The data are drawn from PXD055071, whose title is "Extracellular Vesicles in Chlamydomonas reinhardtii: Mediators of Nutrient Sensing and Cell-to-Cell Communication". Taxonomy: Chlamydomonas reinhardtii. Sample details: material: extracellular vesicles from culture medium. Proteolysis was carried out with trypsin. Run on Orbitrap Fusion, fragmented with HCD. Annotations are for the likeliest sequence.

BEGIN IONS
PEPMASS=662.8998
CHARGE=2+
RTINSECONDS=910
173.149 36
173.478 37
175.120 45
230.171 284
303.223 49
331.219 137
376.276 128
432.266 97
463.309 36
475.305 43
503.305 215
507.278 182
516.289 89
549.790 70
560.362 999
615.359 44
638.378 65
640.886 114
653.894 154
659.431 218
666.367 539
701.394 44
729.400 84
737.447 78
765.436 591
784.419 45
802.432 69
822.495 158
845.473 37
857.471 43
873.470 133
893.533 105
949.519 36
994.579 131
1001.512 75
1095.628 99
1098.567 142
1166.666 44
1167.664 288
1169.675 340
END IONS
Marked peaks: 376.276 is y1, 463.309 is y2, 560.362 is y3, 659.431 is y4, 822.495 is y5, 893.533 is y6, 994.579 is y7, 331.219 is b1, 432.266 is b2, 503.305 is b3, 666.367 is b4, 765.436 is b5, 949.519 is b7, 303.223 is a1, 475.305 is a3, 653.894 is prec-H2O(2+), 230.171 is tag ion
Proposed peptide: [+229.1629]-TTAYVPSK[+229.1629] (0.99)
Calculated monoisotopic mass: 1323.7804 Da; Error: +3.5 ppm; Share of listed intensity explained: 64%; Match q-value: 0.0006; Observed mass: 1323.785 Da